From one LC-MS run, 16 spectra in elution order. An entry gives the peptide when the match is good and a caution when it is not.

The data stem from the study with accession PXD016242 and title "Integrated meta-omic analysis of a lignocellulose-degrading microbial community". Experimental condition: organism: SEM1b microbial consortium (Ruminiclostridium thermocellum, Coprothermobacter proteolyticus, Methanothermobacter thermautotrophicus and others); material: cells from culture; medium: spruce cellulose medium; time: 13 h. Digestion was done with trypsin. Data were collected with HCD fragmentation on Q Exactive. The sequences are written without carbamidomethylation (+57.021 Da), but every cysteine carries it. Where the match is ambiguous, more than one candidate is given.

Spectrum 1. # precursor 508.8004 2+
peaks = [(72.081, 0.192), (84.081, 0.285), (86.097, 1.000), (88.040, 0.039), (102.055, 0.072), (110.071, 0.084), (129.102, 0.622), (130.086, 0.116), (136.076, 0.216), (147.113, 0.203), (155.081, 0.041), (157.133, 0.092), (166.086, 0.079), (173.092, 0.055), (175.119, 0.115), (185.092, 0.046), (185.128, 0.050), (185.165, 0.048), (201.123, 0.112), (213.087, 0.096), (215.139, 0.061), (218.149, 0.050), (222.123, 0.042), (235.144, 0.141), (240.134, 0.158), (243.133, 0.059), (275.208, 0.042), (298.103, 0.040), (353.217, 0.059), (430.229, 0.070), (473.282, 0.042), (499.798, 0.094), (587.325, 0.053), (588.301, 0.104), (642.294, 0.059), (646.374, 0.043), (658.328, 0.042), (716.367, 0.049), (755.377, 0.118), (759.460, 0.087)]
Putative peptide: EKIEELKK (prob. 80%)
Peaks accounted for:
| m/z | ion |
|---|---|
| 147.113 | y_1 |
| 275.208 | y_2 |
| 646.374 | y_5 |
| 759.460 | y_6 |
| 129.102 | y_1-H2O |
| 130.086 | y_1-NH3 |
| 240.134 | b_2-H2O |
| 353.217 | b_3-H2O |
| 102.055 | a_1 |
| 499.798 | precursor-H2O^2 |
| 84.081 | imm K-NH3 |
| 86.097 | imm L/I |

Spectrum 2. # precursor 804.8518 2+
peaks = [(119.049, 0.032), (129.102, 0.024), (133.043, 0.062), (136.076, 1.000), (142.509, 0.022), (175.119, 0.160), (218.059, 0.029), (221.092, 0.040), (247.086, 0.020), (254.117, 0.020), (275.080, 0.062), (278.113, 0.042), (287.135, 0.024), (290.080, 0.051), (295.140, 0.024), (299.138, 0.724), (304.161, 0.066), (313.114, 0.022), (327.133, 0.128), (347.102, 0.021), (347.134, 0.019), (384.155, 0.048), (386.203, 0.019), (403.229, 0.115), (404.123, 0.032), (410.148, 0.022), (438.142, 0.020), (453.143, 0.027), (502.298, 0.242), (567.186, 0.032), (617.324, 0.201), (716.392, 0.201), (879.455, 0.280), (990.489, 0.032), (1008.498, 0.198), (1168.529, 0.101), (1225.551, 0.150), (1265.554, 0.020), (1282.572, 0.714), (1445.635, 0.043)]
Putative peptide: YYGGCEYVDVVER (prob. 99%)
Modifications: only the fixed ones
Chemical formula: C71H101N17O24S
Monoisotopic mass: 1607.6926 Da
Taxon: Thermoclostridium stercorarium
Residues whose order the peaks leave open: none
Peaks accounted for:
| m/z | ion |
|---|---|
| 175.119 | y_1 |
| 304.161 | y_2 |
| 403.229 | y_3 |
| 502.298 | y_4 |
| 617.324 | y_5 |
| 716.392 | y_6 |
| 879.455 | y_7 |
| 1008.498 | y_8 |
| 1168.529 | y_9 |
| 1225.551 | y_10 |
| 1282.572 | y_11 |
| 1445.635 | y_12 |
| 327.133 | b_2 |
| 384.155 | b_3 |
| 287.135 | y_2-NH3 |
| 386.203 | y_3-NH3 |
| 990.489 | y_8-H2O |
| 1265.554 | y_11-NH3 |
| 299.138 | a_2 |
| 218.059 | int. GC |
| 221.092 | int. YG |
| 275.080 | int. GGC |
| 278.113 | int. YGG |
| 290.080 | int. CE |
| 347.102 | int. GCE |
| 404.123 | int. GGCE |
| 438.142 | int. YGGC |
| 453.143 | int. CEY |
| 133.043 | imm C(cam) |
| 136.076 | imm Y |

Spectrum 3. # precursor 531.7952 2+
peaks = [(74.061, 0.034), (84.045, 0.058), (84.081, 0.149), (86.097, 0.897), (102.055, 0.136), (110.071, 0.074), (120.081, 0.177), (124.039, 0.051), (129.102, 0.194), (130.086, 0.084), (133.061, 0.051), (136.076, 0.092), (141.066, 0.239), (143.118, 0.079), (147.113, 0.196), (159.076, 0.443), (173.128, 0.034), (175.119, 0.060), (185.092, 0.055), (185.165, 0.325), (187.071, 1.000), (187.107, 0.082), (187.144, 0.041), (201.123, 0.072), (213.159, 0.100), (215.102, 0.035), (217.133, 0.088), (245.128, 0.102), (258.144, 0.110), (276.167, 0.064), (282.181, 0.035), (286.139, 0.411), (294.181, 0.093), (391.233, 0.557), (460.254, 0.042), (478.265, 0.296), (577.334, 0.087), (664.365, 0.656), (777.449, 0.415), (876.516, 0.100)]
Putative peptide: GEVISVSPFK (prob. 99%)
Modifications: none
Chemical formula: C49H79N11O15
Monoisotopic mass: 1061.5757 Da
Taxon: Tepidanaerobacter acetatoxydans
Residues whose order the peaks leave open: G1-E2
Peaks accounted for:
| m/z | ion |
|---|---|
| 147.113 | y_1 |
| 294.181 | y_2 |
| 391.233 | y_3 |
| 478.265 | y_4 |
| 577.334 | y_5 |
| 664.365 | y_6 |
| 777.449 | y_7 |
| 876.516 | y_8 |
| 187.071 | b_2 |
| 286.139 | b_3 |
| 129.102 | y_1-H2O |
| 130.086 | y_1-NH3 |
| 460.254 | y_4-H2O |
| 159.076 | a_2 |
| 258.144 | a_3 |
| 173.128 | int. IS-CO |
| 185.092 | int. SP |
| 185.165 | int. VI-CO |
| 187.107 | int. SV |
| 201.123 | int. IS |
| 213.159 | int. VI |
| 217.133 | int. PF-CO |
| 245.128 | int. PF |
| 84.045 | imm E-H2O |
| 84.081 | imm K-NH3 |
| 86.097 | imm L/I |
| 102.055 | imm E |
| 120.081 | imm F |

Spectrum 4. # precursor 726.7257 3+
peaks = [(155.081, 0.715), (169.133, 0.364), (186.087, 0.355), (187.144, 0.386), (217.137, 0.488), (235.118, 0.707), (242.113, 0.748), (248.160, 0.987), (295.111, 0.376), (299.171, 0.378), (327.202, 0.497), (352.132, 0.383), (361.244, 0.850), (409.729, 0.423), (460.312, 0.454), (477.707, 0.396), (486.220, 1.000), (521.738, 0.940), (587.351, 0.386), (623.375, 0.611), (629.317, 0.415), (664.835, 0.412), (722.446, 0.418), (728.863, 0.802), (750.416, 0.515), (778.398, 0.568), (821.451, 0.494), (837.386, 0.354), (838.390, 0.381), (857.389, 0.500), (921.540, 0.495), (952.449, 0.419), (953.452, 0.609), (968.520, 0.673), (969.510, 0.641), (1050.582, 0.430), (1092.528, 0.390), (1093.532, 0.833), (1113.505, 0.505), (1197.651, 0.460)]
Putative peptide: not identified

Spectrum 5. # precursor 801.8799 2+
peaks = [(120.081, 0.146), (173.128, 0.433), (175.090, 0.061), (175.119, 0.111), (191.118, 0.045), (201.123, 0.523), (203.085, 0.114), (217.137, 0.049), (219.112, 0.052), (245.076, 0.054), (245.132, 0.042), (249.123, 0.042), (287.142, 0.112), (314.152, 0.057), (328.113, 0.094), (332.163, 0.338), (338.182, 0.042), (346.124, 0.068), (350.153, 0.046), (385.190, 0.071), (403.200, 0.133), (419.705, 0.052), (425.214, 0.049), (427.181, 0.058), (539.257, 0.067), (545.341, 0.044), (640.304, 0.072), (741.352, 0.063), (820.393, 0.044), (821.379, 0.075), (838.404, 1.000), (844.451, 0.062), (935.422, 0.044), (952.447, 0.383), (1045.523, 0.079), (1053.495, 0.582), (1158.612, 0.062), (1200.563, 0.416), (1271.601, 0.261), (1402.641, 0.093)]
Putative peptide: SLMAFTNPTTNSYR (prob. 99%)
Modifications: none
Chemical formula: C69H107N19O23S
Monoisotopic mass: 1601.7508 Da
Taxon: Coprothermobacter proteolyticus
Residues whose order the peaks leave open: S1-L2
Peaks accounted for:
| m/z | ion |
|---|---|
| 175.119 | y_1 |
| 338.182 | y_2 |
| 425.214 | y_3 |
| 539.257 | y_4 |
| 640.304 | y_5 |
| 741.352 | y_6 |
| 838.404 | y_7 |
| 419.705 | y_7^2 |
| 952.447 | y_8 |
| 1053.495 | y_9 |
| 1200.563 | y_10 |
| 1271.601 | y_11 |
| 1402.641 | y_12 |
| 201.123 | b_2 |
| 332.163 | b_3 |
| 403.200 | b_4 |
| 820.393 | y_7-H2O |
| 821.379 | y_7-NH3 |
| 935.422 | y_8-NH3 |
| 314.152 | b_3-H2O |
| 385.190 | b_4-H2O |
| 173.128 | a_2 |
| 175.090 | int. MA-CO |
| 191.118 | int. AF-CO |
| 203.085 | int. MA |
| 217.137 | int. LM-CO |
| 219.112 | int. AF |
| 245.132 | int. LM |
| 249.123 | int. FT |
| 350.153 | int. MAF |
| 120.081 | imm F |

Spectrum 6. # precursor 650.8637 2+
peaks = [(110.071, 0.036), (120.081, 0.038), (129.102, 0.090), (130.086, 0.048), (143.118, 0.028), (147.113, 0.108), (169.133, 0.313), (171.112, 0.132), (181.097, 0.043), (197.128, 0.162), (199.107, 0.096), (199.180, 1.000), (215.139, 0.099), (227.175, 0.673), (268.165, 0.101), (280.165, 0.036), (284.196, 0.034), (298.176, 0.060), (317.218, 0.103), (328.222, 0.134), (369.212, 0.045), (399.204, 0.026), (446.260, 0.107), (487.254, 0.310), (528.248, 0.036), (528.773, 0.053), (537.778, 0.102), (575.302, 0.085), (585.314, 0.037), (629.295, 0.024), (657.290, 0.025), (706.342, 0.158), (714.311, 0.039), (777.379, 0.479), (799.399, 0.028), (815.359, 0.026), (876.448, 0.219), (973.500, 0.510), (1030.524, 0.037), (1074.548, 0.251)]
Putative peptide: LITPVAMEEGLK (prob. 99%)
Modifications: none
Chemical formula: C58H101N13O18S
Monoisotopic mass: 1299.7108 Da
Taxon: Acetivibrio thermocellus
Residues whose order the peaks leave open: G10-L11
Peaks accounted for:
| m/z | ion |
|---|---|
| 147.113 | y_1 |
| 317.218 | y_3 |
| 446.260 | y_4 |
| 575.302 | y_5 |
| 706.342 | y_6 |
| 777.379 | y_7 |
| 876.448 | y_8 |
| 973.500 | y_9 |
| 487.254 | y_9^2 |
| 1074.548 | y_10 |
| 537.778 | y_10^2 |
| 227.175 | b_2 |
| 328.222 | b_3 |
| 129.102 | y_1-H2O |
| 130.086 | y_1-NH3 |
| 528.773 | y_10-H2O^2 |
| 585.314 | y_11-H2O^2 |
| 199.180 | a_2 |
| 143.118 | int. VA-CO |
| 169.133 | int. PV-CO |
| 171.112 | int. VA |
| 181.097 | int. TP-H2O |
| 197.128 | int. PV |
| 199.107 | int. TP |
| 215.139 | int. IT |
| 268.165 | int. PVA |
| 280.165 | int. TPV-H2O |
| 298.176 | int. TPV |
| 369.212 | int. TPVA |
| 399.204 | int. PVAM |
| 528.248 | int. PVAME |
| 657.290 | int. PVAMEE |

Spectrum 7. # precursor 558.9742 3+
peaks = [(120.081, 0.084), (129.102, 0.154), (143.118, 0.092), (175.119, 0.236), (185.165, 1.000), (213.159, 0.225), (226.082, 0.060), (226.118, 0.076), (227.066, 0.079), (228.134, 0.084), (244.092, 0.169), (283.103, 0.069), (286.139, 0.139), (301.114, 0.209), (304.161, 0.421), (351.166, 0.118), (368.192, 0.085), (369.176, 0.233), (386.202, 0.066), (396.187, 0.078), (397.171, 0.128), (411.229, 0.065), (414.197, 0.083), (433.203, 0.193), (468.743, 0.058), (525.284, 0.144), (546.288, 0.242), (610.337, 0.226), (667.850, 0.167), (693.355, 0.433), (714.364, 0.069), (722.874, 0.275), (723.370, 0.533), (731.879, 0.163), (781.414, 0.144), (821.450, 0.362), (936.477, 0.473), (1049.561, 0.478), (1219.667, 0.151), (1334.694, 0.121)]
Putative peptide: unidentified

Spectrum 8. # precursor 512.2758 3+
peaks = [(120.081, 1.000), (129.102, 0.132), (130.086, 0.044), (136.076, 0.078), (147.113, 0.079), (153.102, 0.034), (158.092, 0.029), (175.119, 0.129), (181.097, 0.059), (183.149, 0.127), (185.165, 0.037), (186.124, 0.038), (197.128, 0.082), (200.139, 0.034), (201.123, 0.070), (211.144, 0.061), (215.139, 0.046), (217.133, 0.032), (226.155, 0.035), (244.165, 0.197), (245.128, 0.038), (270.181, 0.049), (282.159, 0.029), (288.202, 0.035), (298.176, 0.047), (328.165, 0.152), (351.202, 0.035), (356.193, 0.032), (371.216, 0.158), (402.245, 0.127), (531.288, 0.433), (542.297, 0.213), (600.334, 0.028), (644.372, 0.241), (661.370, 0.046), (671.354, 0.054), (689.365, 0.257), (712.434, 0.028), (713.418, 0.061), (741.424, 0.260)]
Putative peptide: unknown

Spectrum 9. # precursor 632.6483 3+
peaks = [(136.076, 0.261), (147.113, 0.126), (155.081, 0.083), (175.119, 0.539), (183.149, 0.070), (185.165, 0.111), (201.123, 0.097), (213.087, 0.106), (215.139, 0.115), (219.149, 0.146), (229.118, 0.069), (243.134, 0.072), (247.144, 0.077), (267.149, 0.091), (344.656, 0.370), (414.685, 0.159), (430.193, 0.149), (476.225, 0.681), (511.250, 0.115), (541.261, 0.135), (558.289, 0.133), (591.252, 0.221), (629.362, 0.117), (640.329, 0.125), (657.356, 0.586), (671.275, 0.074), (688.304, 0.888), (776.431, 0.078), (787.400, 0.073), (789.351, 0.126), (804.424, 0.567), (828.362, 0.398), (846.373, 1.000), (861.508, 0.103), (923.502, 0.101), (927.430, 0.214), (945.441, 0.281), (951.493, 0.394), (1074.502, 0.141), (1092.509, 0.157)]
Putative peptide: unknown

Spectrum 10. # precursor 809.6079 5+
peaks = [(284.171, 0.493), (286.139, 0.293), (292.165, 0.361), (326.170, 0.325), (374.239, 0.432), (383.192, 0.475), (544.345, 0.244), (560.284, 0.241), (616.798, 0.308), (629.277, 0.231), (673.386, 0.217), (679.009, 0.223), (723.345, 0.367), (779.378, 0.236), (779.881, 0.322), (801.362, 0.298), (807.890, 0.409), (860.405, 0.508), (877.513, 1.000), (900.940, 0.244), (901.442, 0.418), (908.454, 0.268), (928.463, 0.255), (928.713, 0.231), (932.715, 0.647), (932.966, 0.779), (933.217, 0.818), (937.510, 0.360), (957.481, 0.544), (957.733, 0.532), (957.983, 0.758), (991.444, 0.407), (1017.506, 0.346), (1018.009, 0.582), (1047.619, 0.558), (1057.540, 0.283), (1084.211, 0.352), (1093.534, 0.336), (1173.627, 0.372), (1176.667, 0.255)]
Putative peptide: AFVGEYKPTHYLLDRENPISVGPLDLQMHYFEHK (prob. 90%)
Modifications: none
Chemical formula: C187H275N47O52S
Monoisotopic mass: 4043.0040 Da
Taxon: Acetivibrio thermocellus
Residues whose order the peaks leave open: A1-N17, S20-V21, P23-D25, L26-Q27, F31-E32, H33-K34
Peaks accounted for:
| m/z | ion |
|---|---|
| 284.171 | y_2 |
| 560.284 | y_4 |
| 723.345 | y_5 |
| 860.405 | y_6 |
| 991.444 | y_7 |
| 616.798 | y_9^2 |
| 779.378 | y_12^2 |
| 807.890 | y_13^2 |
| 900.940 | y_15^2 |
| 957.481 | y_16^2 |
| 1017.506 | b_17^2 |
| 286.139 | int. VGE |
| 326.170 | int. PLD |
| 383.192 | int. GPLD |
| 779.881 | y_12^2+i |
| 901.442 | y_15^2+i |
| 957.983 | y_16^2+i |
| 1018.009 | b_17^2+i |
Probable co-eluting peptide: IAEEEGIGYIAVLNK (2+, m/z 809.94): y_3 374.239, y_5 544.345, b_6 629.277, y_8 877.513, y_10 1047.619, y_11 1176.667

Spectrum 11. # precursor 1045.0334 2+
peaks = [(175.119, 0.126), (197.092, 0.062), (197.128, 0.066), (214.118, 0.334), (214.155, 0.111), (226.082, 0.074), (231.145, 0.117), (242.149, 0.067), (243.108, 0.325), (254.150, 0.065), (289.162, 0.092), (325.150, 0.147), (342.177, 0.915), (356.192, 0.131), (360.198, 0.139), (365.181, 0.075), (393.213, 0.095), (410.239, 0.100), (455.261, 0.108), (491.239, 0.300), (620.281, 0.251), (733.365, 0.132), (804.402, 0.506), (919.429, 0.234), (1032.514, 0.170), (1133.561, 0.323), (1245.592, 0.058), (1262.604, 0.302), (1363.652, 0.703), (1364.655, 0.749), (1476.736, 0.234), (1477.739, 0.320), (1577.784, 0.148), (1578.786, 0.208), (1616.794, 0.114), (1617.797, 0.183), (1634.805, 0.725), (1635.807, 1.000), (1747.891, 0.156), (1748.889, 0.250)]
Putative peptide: VNQIGTLTETLDAIEMANR (prob. 99%)
Modifications: none
Chemical formula: C87H149N25O32S
Monoisotopic mass: 2088.0521 Da
Taxon: Acetivibrio thermocellus
Residues whose order the peaks leave open: V1-N2
Peaks accounted for:
| m/z | ion |
|---|---|
| 175.119 | y_1 |
| 289.162 | y_2 |
| 360.198 | y_3 |
| 491.239 | y_4 |
| 620.281 | y_5 |
| 733.365 | y_6 |
| 804.402 | y_7 |
| 919.429 | y_8 |
| 1032.514 | y_9 |
| 1133.561 | y_10 |
| 1262.604 | y_11 |
| 1363.652 | y_12 |
| 1476.736 | y_13 |
| 1577.784 | y_14 |
| 1634.805 | y_15 |
| 1747.891 | y_16 |
| 214.118 | b_2 |
| 342.177 | b_3 |
| 455.261 | b_4 |
| 1616.794 | y_15-H2O |
| 197.092 | b_2-NH3 |
| 325.150 | b_3-NH3 |
| 214.155 | int. QI-CO |
| 242.149 | int. QI |
| 243.108 | int. NQ |
| 356.192 | int. NQI |
| 1364.655 | y_12+i |
| 1477.739 | y_13+i |
| 1578.786 | y_14+i |
| 1617.797 | y_15-H2O+i |
| 1635.807 | y_15+i |
| 1748.889 | y_16+i |

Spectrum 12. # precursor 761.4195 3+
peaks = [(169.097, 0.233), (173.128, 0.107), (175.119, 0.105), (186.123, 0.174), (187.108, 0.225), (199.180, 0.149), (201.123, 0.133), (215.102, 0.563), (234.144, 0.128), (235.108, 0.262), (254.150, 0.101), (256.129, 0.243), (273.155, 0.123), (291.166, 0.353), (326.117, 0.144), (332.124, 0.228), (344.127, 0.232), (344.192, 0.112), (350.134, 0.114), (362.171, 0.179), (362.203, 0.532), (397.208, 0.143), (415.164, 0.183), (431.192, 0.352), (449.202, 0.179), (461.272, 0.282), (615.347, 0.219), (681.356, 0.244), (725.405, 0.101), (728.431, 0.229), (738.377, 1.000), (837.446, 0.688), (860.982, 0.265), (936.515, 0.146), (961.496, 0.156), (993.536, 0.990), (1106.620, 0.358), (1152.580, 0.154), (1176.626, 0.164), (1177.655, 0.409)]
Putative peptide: unidentified

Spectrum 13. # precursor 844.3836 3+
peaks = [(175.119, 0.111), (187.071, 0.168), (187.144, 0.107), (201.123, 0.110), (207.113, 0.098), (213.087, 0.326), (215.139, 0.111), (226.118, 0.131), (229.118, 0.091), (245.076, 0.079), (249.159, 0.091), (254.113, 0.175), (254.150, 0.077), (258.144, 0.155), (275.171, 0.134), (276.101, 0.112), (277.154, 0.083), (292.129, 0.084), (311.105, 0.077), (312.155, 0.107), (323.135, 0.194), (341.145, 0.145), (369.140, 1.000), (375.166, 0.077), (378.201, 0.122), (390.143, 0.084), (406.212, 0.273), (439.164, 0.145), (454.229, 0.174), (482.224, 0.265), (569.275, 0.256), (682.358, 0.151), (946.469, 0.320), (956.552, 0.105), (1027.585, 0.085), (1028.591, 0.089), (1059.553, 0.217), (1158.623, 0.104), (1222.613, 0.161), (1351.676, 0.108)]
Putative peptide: (-17.03)-QAADLCTGAYM(+15.99)QYITYLYMQK (prob. 99%)
Modifications: cyclisation to pyroglutamate on the N-terminus and oxidation on M11
Chemical formula: C113H167N25O35S3
Monoisotopic mass: 2530.1219 Da
Taxon: Coprothermobacter proteolyticus
Residues whose order the peaks leave open: Q1-A3, C6-Q12, T15-Y16, Q20-K21
Peaks accounted for:
| m/z | ion |
|---|---|
| 275.171 | y_2 |
| 406.212 | y_3 |
| 569.275 | y_4 |
| 682.358 | y_5 |
| 946.469 | y_7 |
| 1059.553 | y_8 |
| 1222.613 | y_9 |
| 254.113 | b_3 |
| 369.140 | b_4 |
| 482.224 | b_5 |
| 258.144 | y_2-NH3 |
| 226.118 | a_3 |
| 341.145 | a_4 |
| 454.229 | a_5 |
| 187.071 | int. AD |
| 187.144 | int. IT-CO |
| 201.123 | int. DL-CO |
| 215.139 | int. IT |
| 229.118 | int. DL |
| 249.159 | int. YI-CO |
| 276.101 | int. M(+15.99)Q |
| 277.154 | int. YI |
| 292.129 | int. QY |
| 311.105 | int. YM(+15.99) |
| 375.166 | int. LCT |
| 378.201 | int. YIT |
| 390.143 | int. CTGA |
| 439.164 | int. YM(+15.99)Q |

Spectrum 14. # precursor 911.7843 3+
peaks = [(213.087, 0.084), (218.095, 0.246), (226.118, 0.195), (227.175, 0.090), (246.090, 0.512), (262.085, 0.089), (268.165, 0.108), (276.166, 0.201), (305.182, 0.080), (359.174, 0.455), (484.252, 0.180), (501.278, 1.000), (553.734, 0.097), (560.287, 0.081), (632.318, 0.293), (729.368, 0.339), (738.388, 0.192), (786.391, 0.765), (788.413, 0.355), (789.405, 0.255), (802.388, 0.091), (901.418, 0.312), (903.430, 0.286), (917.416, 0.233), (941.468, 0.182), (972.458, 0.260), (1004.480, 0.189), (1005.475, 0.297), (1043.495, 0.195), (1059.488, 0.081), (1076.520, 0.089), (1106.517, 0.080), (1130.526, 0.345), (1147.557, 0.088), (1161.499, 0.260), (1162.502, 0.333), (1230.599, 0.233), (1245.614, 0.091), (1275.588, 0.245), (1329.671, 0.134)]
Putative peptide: unidentified

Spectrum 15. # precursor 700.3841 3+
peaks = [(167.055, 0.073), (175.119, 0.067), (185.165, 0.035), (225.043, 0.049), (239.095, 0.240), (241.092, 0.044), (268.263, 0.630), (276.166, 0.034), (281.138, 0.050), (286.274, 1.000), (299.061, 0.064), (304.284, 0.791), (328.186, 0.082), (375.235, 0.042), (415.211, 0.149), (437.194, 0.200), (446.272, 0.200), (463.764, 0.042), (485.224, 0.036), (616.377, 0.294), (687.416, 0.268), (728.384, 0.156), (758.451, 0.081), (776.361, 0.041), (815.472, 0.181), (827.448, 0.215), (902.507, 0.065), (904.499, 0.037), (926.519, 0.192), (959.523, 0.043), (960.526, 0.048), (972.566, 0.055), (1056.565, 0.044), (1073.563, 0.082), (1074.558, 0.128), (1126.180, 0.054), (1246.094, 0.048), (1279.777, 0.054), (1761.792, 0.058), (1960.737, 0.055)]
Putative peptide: unidentified
Seems to contain ions of: KIEDIEVVVNGSGAAGIAVTR (3+, m/z 700.05): y_1 175.119, y_2 276.166, y_3 375.235, y_4 446.272, y_6 616.377, y_7 687.416, b_6 728.384, y_8 758.451, y_9 815.472, b_7 827.448, y_10 902.507, b_8 926.519, y_11 959.523, y_12 1073.563

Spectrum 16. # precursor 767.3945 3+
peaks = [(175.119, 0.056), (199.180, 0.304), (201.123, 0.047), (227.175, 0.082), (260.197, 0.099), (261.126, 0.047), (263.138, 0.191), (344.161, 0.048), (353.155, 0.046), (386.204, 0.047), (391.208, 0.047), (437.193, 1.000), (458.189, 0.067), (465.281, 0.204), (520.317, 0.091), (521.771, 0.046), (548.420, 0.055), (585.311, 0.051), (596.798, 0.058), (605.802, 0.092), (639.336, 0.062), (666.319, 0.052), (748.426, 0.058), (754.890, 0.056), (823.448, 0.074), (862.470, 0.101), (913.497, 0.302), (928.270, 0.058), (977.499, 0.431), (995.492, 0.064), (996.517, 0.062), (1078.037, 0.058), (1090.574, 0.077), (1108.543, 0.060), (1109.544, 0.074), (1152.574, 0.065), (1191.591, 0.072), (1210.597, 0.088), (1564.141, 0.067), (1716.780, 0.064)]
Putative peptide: not identified